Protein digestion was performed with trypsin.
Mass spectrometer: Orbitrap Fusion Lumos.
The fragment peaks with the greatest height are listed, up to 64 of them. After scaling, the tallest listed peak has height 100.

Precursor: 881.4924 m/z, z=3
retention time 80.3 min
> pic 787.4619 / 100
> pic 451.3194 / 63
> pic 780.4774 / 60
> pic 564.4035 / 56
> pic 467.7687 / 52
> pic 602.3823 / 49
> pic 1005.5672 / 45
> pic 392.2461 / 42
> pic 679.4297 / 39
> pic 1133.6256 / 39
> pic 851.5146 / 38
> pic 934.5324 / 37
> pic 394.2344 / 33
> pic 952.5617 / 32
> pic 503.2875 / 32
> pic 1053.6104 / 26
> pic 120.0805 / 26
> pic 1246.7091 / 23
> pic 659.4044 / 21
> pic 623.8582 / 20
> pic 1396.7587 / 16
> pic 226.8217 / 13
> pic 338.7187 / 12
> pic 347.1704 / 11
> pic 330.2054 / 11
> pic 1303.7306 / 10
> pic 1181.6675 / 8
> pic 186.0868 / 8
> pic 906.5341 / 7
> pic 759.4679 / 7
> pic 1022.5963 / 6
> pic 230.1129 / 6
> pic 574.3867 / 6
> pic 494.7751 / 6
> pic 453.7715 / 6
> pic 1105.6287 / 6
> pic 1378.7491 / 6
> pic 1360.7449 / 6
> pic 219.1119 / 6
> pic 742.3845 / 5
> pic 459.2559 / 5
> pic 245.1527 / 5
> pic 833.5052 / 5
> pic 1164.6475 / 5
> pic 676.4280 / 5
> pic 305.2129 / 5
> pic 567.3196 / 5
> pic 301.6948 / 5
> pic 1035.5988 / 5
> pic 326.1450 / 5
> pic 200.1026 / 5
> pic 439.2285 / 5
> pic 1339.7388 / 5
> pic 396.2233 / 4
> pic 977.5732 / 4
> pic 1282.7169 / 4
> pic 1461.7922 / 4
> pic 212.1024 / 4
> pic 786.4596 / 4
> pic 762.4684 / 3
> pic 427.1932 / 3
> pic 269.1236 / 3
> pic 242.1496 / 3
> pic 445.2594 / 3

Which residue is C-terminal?
Lysine, K.

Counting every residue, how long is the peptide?
Residue count: 20.

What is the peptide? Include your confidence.
(tmtpro)-SPLGQFAQLGGTQTTATDLK(tmtpro) - confident

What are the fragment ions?
y1 = 451.32 | y2 = 564.40 | y3 = 679.43 | y4 = 780.48 | y5 = 851.51 | y6 = 952.56 | y7 = 1053.61 | y8 = 1181.67 | y9 = 1282.72 | y10 = 1339.74 | y11 = 1396.76 | b1 = 392.25 | b3 = 602.38 | b4 = 659.40 | b5 = 787.46 | b6 = 934.53 | b7 = 1005.57 | b8 = 1133.63 | b9 = 1246.71 | b10 = 1303.73 | b11 = 1360.74 | b12 = 1461.79 | y4-H2O = 762.47 | y5-H2O = 833.51 | y7-H2O = 1035.60 | y8-NH3 = 1164.65 | y11-H2O = 1378.75 | a3 = 574.39 | a5 = 759.47 | a6 = 906.53 | a7 = 977.57 | a8 = 1105.63 | internal-GQ = 186.09 | internal-AQ = 200.10 | internal-TQ-H2O = 212.10 | internal-FA = 219.11 | internal-TQ = 230.11 | internal-QL = 242.15 | internal-QFA = 347.17 | internal-PLGQ = 396.22 | immonium F = 120.08 | intact tag = 305.21

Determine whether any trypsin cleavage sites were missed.
None.